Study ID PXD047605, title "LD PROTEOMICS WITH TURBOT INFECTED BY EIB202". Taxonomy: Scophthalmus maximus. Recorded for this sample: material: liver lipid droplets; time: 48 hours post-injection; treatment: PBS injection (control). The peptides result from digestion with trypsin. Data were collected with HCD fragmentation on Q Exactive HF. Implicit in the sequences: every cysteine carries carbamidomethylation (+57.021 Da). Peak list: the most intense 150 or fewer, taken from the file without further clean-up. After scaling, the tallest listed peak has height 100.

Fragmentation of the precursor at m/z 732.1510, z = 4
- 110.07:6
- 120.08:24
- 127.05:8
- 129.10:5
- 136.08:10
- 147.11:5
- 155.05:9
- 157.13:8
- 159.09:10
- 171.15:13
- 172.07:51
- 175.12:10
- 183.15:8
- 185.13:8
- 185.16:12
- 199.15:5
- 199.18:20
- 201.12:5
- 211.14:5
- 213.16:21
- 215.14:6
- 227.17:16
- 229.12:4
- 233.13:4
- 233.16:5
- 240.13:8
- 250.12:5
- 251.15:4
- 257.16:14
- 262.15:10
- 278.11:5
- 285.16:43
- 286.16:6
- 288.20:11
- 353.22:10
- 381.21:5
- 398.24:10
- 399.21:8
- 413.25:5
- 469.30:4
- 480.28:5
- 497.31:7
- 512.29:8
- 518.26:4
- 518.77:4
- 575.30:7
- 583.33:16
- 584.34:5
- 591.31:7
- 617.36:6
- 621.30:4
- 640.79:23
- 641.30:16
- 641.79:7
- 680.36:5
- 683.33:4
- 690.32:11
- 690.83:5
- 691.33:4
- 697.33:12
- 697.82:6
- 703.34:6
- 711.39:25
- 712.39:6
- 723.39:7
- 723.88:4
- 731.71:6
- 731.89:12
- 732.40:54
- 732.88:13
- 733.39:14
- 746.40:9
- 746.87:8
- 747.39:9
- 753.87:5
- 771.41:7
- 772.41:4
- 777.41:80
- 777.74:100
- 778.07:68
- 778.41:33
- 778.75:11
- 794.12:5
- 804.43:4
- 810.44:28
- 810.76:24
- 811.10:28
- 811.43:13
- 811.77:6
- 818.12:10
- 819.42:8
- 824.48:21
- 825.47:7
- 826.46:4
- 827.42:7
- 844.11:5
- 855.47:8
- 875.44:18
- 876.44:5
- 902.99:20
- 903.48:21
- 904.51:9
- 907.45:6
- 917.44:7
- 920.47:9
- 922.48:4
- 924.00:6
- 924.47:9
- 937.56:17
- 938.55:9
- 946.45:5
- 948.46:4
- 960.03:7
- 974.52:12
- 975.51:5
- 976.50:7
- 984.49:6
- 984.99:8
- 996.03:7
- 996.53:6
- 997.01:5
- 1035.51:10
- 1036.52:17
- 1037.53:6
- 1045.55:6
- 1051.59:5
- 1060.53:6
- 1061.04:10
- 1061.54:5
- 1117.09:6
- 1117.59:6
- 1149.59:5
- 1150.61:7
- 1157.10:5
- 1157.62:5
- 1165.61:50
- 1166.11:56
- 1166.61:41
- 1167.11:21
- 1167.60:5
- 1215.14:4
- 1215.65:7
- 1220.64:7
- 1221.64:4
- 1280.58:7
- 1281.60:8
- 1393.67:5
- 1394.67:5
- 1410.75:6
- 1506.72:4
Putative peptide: GNILVVPIEGSHWINMDILLQALHSR - 99%
Precursor mass error: +1.9 ppm | Backbone bonds with an ion: 19 of 25 | Protein: UDP-glucuronosyltransferase (LOC118316306, A0A8D3BS39) | Measured neutral mass: 2924.575 Da | Order not shown by the fragments: G1-N2, G10-S11, W13-I14, N15-I18
Assigned peaks: imm H (110.07), b2-NH3 (155.05), AL-CO internal (157.13), imm W (159.09), VV-CO internal (171.15), b2 (172.07), y1 (175.12), PI-CO internal (183.15), AL internal (185.13), LV-CO internal (185.16), VV internal (199.15), IL-CO internal (199.18), DI-CO internal (201.12), PI internal (211.14), LV internal (213.16), IL internal (227.17), DI internal (229.12), LH internal (251.15), a3 (257.16), y2 (262.15), b3 (285.16), b3 M+1 (286.16), b4-NH3 (381.21), b4 (398.24), y3 (399.21), b5-NH3 (480.28), b5 (497.31), y4 (512.29), y5 (583.33), y5 M+1 (584.34), PIEGSH internal (621.30), y6 (711.39), y6 M+1 (712.39), y20(3+) (777.41), y20(3+) M+1 (777.74), y20(3+) M+2 (778.07), y20(3+) M+3 (778.41), y21(3+) (810.44), y21(3+) M+1 (810.76), y21(3+) M+2 (811.10), y21(3+) M+3 (811.43), y7 (824.48), y14(2+) (855.47), y15(2+) (924.00), y8 (937.56), y17(2+) (996.03), y17(2+) M+1 (996.53), y18(2+) (1060.53), y18(2+) M+1 (1061.04), y18(2+) M+2 (1061.54), y19(2+) (1117.09), y19(2+) M+1 (1117.59), y20-NH3(2+) (1157.10), y20(2+) (1165.61), y20(2+) M+1 (1166.11), y20(2+) M+2 (1166.61), y20(2+) M+3 (1167.11), y21(2+) (1215.14), y21(2+) M+1 (1215.65), y12 (1410.75)